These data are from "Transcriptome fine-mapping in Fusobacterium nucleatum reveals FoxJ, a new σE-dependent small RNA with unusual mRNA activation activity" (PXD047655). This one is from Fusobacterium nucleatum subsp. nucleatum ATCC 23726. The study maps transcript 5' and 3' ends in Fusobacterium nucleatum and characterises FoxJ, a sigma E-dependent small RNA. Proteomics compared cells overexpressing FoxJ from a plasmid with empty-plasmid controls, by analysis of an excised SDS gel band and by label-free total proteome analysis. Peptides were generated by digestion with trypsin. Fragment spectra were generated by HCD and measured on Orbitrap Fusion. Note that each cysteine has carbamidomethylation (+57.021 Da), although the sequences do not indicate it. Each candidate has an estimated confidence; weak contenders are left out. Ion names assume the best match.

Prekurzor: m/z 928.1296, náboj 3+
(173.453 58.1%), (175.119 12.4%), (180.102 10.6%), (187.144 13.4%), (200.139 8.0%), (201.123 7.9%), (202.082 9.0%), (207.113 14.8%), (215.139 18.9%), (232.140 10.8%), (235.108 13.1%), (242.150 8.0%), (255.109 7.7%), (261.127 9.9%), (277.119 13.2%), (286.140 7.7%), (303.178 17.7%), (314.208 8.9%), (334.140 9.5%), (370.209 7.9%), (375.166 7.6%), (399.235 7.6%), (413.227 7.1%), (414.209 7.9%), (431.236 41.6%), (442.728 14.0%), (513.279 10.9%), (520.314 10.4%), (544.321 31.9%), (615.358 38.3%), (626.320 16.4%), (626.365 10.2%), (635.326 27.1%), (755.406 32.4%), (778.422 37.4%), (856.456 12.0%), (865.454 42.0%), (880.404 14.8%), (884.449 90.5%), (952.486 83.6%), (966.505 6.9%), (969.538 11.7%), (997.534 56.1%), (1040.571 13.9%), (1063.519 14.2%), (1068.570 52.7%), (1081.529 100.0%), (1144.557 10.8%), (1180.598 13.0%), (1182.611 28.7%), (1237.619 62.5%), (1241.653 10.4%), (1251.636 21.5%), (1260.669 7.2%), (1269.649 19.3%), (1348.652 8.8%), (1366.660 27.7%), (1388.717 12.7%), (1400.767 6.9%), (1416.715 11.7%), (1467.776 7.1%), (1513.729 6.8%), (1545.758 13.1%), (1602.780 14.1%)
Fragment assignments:
y1 +R 175.119
y2 +G 232.140
y3 +A 303.178
y4 +Q 431.236
y5 +I 544.321
y6 +A 615.358
y7 +Y 778.422
y8 +S 865.454
y9 +S 952.486
y10 +E 1081.529
y11 +V 1180.598
y12 +G 1237.619
y13 +E 1366.660
y14 +F 1513.729
b3 +RLE 399.235
b4 +N 513.279
b5 +L 626.365
b6 +E 755.406
b7 +E 884.449
b7^2 442.728
b8 +I 997.534
b9 +A 1068.570
b10 +N 1182.611
b11 +S 1269.649
b11^2 635.326
b12 +F 1416.715
b13 +E 1545.758
b14 +G 1602.780
y4-H2O 413.227
y4-NH3 414.209
y10-H2O 1063.519
y13-H2O 1348.652
b11-H2O 1251.636
b11-H2O^2 626.320
a7 856.456
a8 969.538
a9 1040.571
a11 1241.653
a12 1388.717
internal-NS 202.082
internal-SF-CO 207.113
internal-SF 235.108
internal-IQ 242.150
internal-FE 277.119
internal-EGV 286.140
internal-FEG 334.140
internal-IQAG 370.209
Peptide: RLENLEEIANSFEGVESSYAIQAGR (99%)
PTMs: none
Elemental formula: C119H188N34O43
Monoisotopic mass: 2781.3570 Da
Precursor mass error: +3.6 ppm
Explained intensity: 84%
Bond coverage: 22 of 24
Taxon: Fusobacterium nucleatum
Precursor neutral mass: 2781.367 Da
Residues the ladder does not order: R1-E3